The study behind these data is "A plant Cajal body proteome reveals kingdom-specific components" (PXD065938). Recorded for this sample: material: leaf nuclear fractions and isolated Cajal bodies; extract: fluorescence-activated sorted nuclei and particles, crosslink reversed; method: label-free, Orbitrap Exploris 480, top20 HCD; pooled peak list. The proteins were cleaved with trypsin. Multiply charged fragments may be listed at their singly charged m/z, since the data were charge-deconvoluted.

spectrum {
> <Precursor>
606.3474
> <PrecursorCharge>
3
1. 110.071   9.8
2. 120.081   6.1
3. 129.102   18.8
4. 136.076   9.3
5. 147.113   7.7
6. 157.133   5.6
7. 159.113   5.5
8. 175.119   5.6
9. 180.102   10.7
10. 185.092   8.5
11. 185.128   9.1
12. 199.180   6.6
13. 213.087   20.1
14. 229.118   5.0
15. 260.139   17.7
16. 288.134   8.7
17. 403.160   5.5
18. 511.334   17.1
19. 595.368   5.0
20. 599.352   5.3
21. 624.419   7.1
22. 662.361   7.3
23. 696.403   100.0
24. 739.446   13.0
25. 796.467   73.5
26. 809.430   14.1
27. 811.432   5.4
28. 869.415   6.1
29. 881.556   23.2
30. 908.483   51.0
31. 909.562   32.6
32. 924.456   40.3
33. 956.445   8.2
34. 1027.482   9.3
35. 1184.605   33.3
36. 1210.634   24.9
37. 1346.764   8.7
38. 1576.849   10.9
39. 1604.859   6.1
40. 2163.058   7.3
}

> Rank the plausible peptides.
{"RLVAAIDGLPDPGGPQLK": "high"}

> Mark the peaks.
147.113 y1, 599.352 y6, 696.403 y7, 811.432 y8, 908.483 y9, 511.334 b5, 624.419 b6, 739.446 b7, 796.467 b8, 129.102 y1-H2O, 157.133 internal-AI-CO, 185.092 internal-PD-CO, 185.128 internal-AI, 213.087 internal-PD, 229.118 internal-ID

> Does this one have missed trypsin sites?
1, namely after R1.